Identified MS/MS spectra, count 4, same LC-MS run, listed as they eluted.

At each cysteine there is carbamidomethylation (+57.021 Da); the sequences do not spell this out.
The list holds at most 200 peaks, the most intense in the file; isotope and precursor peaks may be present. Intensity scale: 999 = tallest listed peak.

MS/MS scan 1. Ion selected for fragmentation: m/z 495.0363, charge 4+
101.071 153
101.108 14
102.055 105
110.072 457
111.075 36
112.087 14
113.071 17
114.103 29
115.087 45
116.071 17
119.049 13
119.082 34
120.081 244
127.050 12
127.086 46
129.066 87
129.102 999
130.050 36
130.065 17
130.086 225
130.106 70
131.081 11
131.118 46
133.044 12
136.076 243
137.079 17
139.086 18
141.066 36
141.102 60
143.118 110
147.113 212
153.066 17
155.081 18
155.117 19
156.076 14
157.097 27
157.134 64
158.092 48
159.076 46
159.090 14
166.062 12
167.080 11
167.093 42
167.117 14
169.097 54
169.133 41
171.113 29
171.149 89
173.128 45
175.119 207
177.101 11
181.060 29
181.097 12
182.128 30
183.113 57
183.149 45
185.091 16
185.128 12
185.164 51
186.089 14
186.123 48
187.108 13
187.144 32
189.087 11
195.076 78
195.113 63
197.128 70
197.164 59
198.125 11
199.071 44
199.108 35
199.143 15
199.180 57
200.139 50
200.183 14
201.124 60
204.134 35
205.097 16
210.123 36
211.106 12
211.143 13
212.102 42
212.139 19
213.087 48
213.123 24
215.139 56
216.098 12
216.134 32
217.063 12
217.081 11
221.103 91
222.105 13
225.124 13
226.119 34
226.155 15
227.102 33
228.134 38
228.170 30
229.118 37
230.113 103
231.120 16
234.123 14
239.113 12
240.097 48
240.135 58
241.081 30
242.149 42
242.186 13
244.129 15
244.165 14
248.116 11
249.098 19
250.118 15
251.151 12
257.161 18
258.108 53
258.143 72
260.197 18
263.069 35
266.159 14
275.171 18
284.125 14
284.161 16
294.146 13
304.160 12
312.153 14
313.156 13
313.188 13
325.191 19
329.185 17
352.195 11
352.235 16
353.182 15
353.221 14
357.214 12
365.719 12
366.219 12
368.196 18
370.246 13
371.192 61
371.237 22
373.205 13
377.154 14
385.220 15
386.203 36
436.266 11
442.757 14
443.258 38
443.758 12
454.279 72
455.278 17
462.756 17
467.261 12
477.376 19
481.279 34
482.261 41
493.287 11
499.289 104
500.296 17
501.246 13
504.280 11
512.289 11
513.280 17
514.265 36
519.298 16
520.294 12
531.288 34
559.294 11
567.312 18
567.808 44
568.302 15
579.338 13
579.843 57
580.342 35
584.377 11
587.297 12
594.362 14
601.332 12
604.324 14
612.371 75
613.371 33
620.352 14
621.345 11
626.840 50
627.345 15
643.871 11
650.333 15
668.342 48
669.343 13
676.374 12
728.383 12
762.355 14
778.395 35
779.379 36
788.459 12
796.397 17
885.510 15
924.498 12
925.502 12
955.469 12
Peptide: KIQEILTQVKQHQQQK 99%
Bonds covered: 12 of 15 | Protein match: Insulin-like growth factor 2 mRNA-binding protein 3 (IGF2BP3, O00425) | Protein's organism: Homo sapiens
Interpreted peaks: [(101.071, "imm Q"), (101.108, "a1"), (102.055, "imm E"), (110.072, "imm H"), (111.075, "imm H iso1"), (129.102, "y1-18"), (130.086, "y1-17"), (147.113, "y1"), (242.186, "b2"), (257.161, "y2-18"), (258.143, "y2-17"), (275.171, "y2"), (352.235, "b3-18"), (353.182, "IQE-18 internal"), (353.221, "b3-17"), (370.246, "b3"), (371.192, "IQE internal"), (385.220, "y3-18"), (386.203, "y3-17"), (462.756, "y7(2+)"), (481.279, "b4-18"), (482.261, "b4-17"), (493.287, "VKQH internal"), (499.289, "b4"), (500.296, "b4 iso1"), (512.289, "y8(2+)"), (513.280, "y4-18"), (514.265, "y4-17"), (531.288, "y4"), (567.808, "y9-17(2+)"), (584.377, "a5"), (594.362, "b5-18"), (612.371, "b5"), (613.371, "b5 iso1"), (626.840, "y10(2+)"), (627.345, "y10(2+) iso1"), (668.342, "y5"), (669.343, "y5 iso1"), (779.379, "y6-17"), (796.397, "y6"), (924.498, "y7"), (925.502, "y7 iso1")]

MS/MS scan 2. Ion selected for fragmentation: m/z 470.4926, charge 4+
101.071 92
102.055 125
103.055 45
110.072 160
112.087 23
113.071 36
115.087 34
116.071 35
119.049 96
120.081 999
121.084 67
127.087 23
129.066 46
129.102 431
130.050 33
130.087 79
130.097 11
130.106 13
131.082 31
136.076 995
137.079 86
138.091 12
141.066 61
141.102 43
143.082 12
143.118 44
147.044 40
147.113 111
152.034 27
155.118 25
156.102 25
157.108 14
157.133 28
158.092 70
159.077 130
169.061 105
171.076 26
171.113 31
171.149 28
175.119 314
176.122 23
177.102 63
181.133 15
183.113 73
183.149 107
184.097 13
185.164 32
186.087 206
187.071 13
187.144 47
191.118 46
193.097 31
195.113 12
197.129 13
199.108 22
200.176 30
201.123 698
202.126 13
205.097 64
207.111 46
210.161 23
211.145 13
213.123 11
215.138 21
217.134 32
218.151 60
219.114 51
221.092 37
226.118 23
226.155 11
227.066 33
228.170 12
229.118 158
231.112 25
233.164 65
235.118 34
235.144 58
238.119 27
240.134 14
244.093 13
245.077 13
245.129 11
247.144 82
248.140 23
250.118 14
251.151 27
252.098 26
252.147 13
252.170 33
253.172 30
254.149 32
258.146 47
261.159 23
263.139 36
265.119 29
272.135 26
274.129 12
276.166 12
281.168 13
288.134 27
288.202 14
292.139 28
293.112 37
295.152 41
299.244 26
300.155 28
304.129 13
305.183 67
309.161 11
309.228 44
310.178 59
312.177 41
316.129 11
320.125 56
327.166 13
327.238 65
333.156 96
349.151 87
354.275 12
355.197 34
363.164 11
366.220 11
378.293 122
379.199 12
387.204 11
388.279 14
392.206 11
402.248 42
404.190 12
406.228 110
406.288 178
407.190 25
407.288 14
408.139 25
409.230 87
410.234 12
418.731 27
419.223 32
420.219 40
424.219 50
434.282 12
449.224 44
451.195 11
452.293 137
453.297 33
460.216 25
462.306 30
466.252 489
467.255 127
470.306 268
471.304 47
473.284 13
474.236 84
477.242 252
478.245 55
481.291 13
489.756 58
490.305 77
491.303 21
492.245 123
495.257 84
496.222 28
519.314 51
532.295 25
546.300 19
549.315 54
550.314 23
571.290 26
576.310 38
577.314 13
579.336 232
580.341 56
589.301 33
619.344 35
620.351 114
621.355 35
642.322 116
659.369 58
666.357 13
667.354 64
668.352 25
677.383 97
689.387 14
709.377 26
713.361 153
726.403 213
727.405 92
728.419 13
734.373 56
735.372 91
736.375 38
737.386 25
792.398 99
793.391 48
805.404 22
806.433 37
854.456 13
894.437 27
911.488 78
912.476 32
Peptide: KVVYEN[+0.9840]AYGQFIGPHR 98%
Bonds covered: 14 of 15 | Protein match: Thioredoxin reductase 1, cytoplasmic (TXNRD1, Q16881) | Protein's organism: Homo sapiens
Interpreted peaks: [(101.071, "imm Q"), (102.055, "imm E"), (110.072, "imm H"), (112.087, "imm R-17"), (120.081, "imm F"), (121.084, "imm F iso1"), (136.076, "imm Y"), (137.079, "imm Y iso1"), (155.118, "b3-18(2+)"), (157.108, "y1-18"), (158.092, "y1-17"), (175.119, "y1"), (176.122, "y1 iso1"), (200.176, "a2"), (210.161, "b2-18"), (211.145, "b2-17"), (228.170, "b2"), (292.139, "GPH internal"), (295.152, "y2-17"), (299.244, "a3"), (309.228, "b3-18"), (310.178, "b5(2+)"), (312.177, "y2"), (327.238, "b3"), (333.156, "GQF internal"), (349.151, "YGQ internal"), (355.197, "y6-17(2+)"), (392.206, "y3-17"), (408.139, "YEN[+0.9840] internal"), (409.230, "y3"), (410.234, "y3 iso1"), (419.223, "y7-17(2+)"), (449.224, "y4-17"), (462.306, "a4"), (466.252, "y4"), (467.255, "y4 iso1"), (490.305, "b4"), (491.303, "b4 iso1"), (496.222, "YGQF internal"), (579.336, "y5"), (580.341, "y5 iso1"), (619.344, "b5"), (709.377, "y6-17"), (726.403, "y6"), (727.405, "y6 iso1"), (734.373, "b6"), (805.404, "b7"), (854.456, "y7"), (911.488, "y8")]

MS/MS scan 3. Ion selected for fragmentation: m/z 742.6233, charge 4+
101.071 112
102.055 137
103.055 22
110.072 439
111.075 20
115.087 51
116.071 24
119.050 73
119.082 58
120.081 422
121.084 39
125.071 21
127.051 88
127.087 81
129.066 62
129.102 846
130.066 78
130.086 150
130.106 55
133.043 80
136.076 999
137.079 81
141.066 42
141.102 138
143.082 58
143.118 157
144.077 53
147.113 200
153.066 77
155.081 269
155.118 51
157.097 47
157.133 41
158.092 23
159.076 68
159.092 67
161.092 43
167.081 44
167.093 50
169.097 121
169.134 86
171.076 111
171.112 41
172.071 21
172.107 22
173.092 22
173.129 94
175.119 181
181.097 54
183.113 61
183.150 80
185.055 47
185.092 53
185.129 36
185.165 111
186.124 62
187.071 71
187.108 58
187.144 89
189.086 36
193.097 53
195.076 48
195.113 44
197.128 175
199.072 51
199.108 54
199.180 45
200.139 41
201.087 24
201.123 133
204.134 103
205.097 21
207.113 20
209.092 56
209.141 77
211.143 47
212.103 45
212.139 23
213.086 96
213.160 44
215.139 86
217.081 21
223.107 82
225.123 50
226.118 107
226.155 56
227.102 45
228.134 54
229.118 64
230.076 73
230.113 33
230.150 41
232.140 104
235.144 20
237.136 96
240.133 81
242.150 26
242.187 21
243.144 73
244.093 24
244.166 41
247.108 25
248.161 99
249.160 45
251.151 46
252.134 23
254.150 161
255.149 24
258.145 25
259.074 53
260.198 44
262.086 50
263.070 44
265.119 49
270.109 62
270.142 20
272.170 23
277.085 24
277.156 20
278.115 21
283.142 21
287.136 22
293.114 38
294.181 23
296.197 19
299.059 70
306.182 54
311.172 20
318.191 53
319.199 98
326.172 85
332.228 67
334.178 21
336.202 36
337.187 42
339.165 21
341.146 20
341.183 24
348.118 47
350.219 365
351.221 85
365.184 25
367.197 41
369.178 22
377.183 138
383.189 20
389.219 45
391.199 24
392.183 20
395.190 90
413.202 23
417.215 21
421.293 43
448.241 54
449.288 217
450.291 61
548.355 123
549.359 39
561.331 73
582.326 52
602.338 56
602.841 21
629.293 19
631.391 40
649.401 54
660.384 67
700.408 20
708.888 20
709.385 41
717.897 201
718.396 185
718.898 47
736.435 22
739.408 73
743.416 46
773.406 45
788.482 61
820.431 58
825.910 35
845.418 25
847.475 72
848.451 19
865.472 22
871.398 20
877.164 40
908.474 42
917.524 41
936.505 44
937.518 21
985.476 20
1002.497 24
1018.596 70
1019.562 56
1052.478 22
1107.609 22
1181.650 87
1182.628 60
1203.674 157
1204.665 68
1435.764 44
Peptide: VIHVVTSEM[+15.9949]DNYEPGVYTEKVLEATK 99%
Bonds covered: 18 of 25 | Protein match: Catenin alpha-1 (CTNNA1, P35221) | Protein's organism: Homo sapiens
Interpreted peaks: [(102.055, "imm E"), (110.072, "imm H"), (111.075, "imm H iso1"), (116.071, "y2-17(2+)"), (129.102, "y1-18"), (130.086, "y1-17"), (130.106, "y1-18 iso1"), (136.076, "imm Y"), (137.079, "imm Y iso1"), (147.113, "y1"), (185.165, "a2"), (213.160, "b2"), (230.150, "y2-18"), (248.161, "y2"), (254.150, "PGV internal"), (319.199, "y3"), (336.202, "HVV internal"), (350.219, "b3"), (351.221, "b3 iso1"), (417.215, "PGVY internal"), (421.293, "a4"), (448.241, "y4"), (449.288, "b4"), (450.291, "b4 iso1"), (548.355, "b5"), (549.359, "b5 iso1"), (561.331, "y5"), (582.326, "y10-18(2+)"), (631.391, "b6-18"), (649.401, "b6"), (660.384, "y6"), (708.888, "y13-18(2+)"), (709.385, "y13-17(2+)"), (717.897, "y13(2+)"), (718.396, "y13(2+) iso1"), (718.898, "y13(2+) iso2"), (736.435, "b7"), (773.406, "y14-18(2+)"), (788.482, "y7"), (847.475, "b8-18"), (865.472, "b8"), (917.524, "y8"), (1018.596, "y9"), (1181.650, "y10")]

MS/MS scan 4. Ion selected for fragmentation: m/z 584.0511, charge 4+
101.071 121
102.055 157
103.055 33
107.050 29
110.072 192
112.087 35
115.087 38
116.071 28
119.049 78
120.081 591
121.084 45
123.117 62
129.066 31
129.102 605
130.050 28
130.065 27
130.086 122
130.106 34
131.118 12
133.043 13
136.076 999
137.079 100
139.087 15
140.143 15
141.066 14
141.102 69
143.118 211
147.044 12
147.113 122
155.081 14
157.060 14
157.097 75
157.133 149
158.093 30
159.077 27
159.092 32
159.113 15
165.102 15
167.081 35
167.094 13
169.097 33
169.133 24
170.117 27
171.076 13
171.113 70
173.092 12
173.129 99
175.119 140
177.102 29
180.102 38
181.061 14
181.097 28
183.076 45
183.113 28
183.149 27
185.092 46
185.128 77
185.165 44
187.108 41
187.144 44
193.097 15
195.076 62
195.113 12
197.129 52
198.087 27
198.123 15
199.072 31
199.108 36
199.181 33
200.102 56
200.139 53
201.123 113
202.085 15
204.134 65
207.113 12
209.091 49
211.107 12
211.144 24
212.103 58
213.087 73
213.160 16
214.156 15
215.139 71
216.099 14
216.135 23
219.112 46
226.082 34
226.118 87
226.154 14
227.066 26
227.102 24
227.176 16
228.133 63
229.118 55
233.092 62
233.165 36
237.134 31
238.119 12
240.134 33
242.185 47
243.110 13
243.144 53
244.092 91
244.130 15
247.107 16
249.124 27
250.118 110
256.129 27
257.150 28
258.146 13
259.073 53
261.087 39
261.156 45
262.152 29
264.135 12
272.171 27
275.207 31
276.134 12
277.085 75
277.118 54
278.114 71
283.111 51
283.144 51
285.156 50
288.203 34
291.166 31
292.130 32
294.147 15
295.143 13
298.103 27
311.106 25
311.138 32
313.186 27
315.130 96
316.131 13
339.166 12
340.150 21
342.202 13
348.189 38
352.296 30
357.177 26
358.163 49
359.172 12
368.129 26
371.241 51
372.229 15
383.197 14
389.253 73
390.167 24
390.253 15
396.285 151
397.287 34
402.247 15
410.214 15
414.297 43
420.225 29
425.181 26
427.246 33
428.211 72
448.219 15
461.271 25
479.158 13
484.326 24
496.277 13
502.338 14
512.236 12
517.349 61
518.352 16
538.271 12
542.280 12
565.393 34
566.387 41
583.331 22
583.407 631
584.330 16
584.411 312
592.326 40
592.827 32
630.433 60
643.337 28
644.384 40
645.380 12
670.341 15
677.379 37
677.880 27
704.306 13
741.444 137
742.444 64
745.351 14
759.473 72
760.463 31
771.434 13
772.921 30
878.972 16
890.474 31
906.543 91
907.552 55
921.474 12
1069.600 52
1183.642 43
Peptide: IAQDLEM[+15.9949]YGINYFEIKNKK 99%
Bonds covered: 14 of 18 | Protein match: Ezrin (EZR, P15311) | Protein's organism: Homo sapiens
Interpreted peaks: [(101.071, "imm Q"), (102.055, "imm E"), (120.081, "imm F"), (121.084, "imm F iso1"), (129.102, "y1-18"), (130.086, "y1-17"), (136.076, "imm Y"), (137.079, "imm Y iso1"), (147.113, "y1"), (157.133, "a2"), (185.128, "b2"), (275.207, "y2"), (285.156, "GIN internal"), (313.186, "b3"), (315.130, "AQD internal"), (316.131, "AQD internal iso1"), (340.150, "DLE-18 internal"), (357.177, "QDL internal"), (358.163, "DLE internal"), (368.129, "M[+15.9949]YG internal"), (371.241, "y6-18(2+)"), (372.229, "y3-17"), (389.253, "y3"), (390.167, "LEM[+15.9949] internal"), (390.253, "y3 iso1"), (425.181, "NYF internal"), (428.211, "b4"), (448.219, "YGIN internal"), (484.326, "IKNK internal"), (517.349, "y4"), (518.352, "y4 iso1"), (592.326, "y9(2+)"), (592.827, "y9(2+) iso1"), (630.433, "y5"), (670.341, "b6"), (677.379, "y11(2+)"), (677.880, "y11(2+) iso1"), (759.473, "y6"), (906.543, "y7"), (907.552, "y7 iso1"), (1069.600, "y8"), (1183.642, "y9")]

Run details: Sample origin: Homo sapiens. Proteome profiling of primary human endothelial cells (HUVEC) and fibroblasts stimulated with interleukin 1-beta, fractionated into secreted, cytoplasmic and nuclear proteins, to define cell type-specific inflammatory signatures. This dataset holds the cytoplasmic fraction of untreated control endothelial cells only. The sample: strain: HUVEC (primary human umbilical vein endothelial cells); material: endothelial cells; extract: cytoplasmic protein fraction; treatment: untreated control; method: Q Exactive, data-dependent acquisition, label-free. Protease: trypsin. For these spectra the fragmentation method was HCD.